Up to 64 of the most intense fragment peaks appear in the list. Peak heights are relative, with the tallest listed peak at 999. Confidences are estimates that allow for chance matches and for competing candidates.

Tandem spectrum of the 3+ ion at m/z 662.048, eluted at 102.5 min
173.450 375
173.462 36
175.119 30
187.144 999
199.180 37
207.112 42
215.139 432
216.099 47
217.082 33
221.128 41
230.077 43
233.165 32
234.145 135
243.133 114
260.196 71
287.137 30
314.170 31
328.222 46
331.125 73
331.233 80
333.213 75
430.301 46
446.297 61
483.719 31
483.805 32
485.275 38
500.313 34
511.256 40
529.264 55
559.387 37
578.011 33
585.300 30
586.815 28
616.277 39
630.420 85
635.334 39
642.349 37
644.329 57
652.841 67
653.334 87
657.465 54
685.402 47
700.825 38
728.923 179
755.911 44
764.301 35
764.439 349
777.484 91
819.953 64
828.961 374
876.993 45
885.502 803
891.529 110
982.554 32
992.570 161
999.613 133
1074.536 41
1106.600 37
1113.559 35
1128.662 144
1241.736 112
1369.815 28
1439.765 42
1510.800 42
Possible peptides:
1) TIIEASQLELNDKVVAIK - secure, 99%
Modifications: none
Elemental formula: C88H154N22O29
Bonds covered: 12 of 17
Protein's organism: [Clostridium] asparagiforme
Residues whose order the peaks leave open: T1-I2, L10-D12, K13-V14, I17-K18
Labelled peaks:
mz,ion
260.196,y2
331.233,y3
430.301,y4
657.465,y6
999.613,y9
500.313,y9++
1128.662,y10
1241.736,y11
685.402,y12++
728.923,y13++
764.439,y14++
828.961,y15++
885.502,y16++
215.139,b2
328.222,b3
819.953,y15-H2O++
876.993,y16-NH3++
187.144,a2
992.570,prec++
216.099,int. SQ
230.077,int. ND
243.133,int. IE
314.170,int. IEA

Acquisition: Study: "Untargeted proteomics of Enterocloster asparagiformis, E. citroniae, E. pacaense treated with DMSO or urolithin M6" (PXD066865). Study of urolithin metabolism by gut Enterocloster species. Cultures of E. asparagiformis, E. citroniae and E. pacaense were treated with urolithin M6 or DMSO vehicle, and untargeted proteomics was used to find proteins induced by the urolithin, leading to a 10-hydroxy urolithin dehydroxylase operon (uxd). Experimental condition: material: cell lysate; treatment: vehicle (DMSO); time: 4 h. Proteolytic enzyme: trypsin. Recorded on Orbitrap Fusion.